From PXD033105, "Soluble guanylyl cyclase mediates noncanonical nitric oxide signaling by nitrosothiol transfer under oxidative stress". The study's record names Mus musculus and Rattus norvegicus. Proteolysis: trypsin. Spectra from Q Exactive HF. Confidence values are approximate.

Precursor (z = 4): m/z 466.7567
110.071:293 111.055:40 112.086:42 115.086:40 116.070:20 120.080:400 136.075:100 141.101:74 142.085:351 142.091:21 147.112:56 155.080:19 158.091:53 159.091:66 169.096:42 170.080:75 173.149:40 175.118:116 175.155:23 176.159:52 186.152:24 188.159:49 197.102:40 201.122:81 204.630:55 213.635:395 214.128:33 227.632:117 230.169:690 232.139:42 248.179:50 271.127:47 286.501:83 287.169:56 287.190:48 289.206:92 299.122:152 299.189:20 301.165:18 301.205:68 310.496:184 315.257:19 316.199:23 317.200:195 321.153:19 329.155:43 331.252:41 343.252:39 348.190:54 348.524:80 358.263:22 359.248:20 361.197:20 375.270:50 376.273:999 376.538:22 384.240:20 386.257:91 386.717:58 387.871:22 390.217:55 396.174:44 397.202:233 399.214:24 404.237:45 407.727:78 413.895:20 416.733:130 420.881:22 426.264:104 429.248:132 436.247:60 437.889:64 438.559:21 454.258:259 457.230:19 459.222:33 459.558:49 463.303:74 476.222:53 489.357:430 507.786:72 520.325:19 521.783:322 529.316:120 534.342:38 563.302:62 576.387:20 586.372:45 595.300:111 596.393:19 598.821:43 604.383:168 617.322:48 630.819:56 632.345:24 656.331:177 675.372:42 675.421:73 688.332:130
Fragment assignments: 376.273 y1, 230.169 whole tag, 489.357 y2, 120.080 Imm-F, 521.783 b7++, 110.071 Imm-H, 454.258 b2, 397.202 b8+++, 317.200 b1, 310.496 b6+++, 604.383 y3, 688.332 b10++, 227.632 b2++, 595.300 b8++, 426.264 a2, 289.206 a1, 407.727 b5++, 675.421 y4, 436.247 b2-H2O, 630.819 b9++, 348.190 b7+++, 476.222 internal FGRD, 459.558 b10+++ isotope, 586.372 y3-H2O, 329.155 internal GRD, 112.086 Imm-R-NH3, 459.222 b10+++, 214.128 internal GR, 632.345 y9++, 399.214 b5-NH3++, 420.881 b9+++, 358.263 y1-H2O, 359.248 y1-NH3, 361.197 internal FGR, 301.165 b3++
Proposed peptide: [TMT6plex]-SHFGRDLM[Oxidation]ADLK[TMT6plex]
P(correct): 0.99
Not ruled out: -
Calculated mass: 1863.0078 Da | Cleavages seen: 10 of 11 | Precursor neutral mass: 1862.998 Da